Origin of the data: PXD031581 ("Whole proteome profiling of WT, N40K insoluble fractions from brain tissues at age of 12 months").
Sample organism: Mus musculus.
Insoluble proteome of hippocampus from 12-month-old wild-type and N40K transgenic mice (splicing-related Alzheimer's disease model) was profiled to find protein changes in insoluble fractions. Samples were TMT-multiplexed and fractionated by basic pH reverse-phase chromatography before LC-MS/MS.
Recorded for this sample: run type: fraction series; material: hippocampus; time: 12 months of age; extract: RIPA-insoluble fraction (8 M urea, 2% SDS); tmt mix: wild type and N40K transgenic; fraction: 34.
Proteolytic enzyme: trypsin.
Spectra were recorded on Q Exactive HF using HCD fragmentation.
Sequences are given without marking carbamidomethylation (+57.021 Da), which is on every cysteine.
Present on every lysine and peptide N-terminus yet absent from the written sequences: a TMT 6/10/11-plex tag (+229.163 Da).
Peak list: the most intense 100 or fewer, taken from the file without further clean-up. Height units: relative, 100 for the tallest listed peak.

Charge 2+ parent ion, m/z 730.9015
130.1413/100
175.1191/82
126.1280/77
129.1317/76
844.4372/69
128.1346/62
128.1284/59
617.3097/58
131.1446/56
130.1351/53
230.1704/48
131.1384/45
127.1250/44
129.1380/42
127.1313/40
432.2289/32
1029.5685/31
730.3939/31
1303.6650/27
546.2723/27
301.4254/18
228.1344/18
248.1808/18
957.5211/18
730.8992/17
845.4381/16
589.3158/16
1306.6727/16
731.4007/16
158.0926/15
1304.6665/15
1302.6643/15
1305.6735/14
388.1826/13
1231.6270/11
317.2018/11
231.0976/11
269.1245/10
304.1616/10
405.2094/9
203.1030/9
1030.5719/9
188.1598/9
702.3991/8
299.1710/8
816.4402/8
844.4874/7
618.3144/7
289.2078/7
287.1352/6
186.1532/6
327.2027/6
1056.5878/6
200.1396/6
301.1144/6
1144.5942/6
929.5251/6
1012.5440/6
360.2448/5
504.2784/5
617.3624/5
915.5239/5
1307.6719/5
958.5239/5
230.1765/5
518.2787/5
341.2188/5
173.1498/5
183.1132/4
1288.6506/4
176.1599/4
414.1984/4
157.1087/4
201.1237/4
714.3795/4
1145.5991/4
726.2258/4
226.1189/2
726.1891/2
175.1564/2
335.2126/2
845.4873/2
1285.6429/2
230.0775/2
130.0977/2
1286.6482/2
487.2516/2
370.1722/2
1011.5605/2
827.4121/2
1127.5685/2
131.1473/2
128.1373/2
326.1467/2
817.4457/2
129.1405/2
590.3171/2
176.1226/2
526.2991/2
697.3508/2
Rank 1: SDNALNLVTER (prob. 0.99)
Molecular formula: C58[13C]4H106N17[15N]O22
Monoisotopic mass: 1459.7834 Da
Share of listed intensity explained: 84%
Cleavages seen: 9 of 10
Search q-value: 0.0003
Protein's organism: Mus musculus
Annotated peaks:
175.12: y1+
304.16: y2+
405.21: y3+
504.28: y4+
617.36: y5+
844.49: y7+
915.52: y8+
1029.57: y9+
1144.59: y10+
317.20: b1+
432.23: b2+
546.27: b3+
617.31: b4+
844.44: b6+
957.52: b7+
1056.59: b8+
157.11: y1-H2O+
158.09: y1-NH3+
287.14: y2-NH3+
388.18: y3-NH3+
487.25: y4-NH3+
714.38: y6-NH3+
1011.56: y9-H2O+
1012.54: y9-NH3+
1127.57: y10-NH3+
827.41: b6-NH3+
289.21: a1+
518.28: a3+
589.32: a4+
816.44: a6+
929.53: a7+
730.90: prec++
183.11: int VT-H2O
200.14: int LN-CO
201.12: int VT
203.10: int TE-CO
228.13: int LN
230.08: int DN
231.10: int TE
299.17: int NAL
301.11: int DNA
327.20: int NLV
341.22: int LNL
414.20: int DNAL
230.17: intact tag
126.13: tag reporter
127.13: tag reporter
127.13: tag reporter
128.13: tag reporter
128.13: tag reporter
128.14: tag reporter
129.13: tag reporter
129.14: tag reporter
129.14: tag reporter
130.14: tag reporter
130.14: tag reporter
131.14: tag reporter
131.14: tag reporter
131.15: tag reporter
176.12: y1+ isotope
590.32: a4+ isotope
618.31: b4+ isotope
731.40: prec++ isotope
817.45: a6+ isotope
845.44: b6+ isotope
845.49: y7+ isotope
958.52: b7+ isotope
1030.57: y9+ isotope
1145.60: y10+ isotope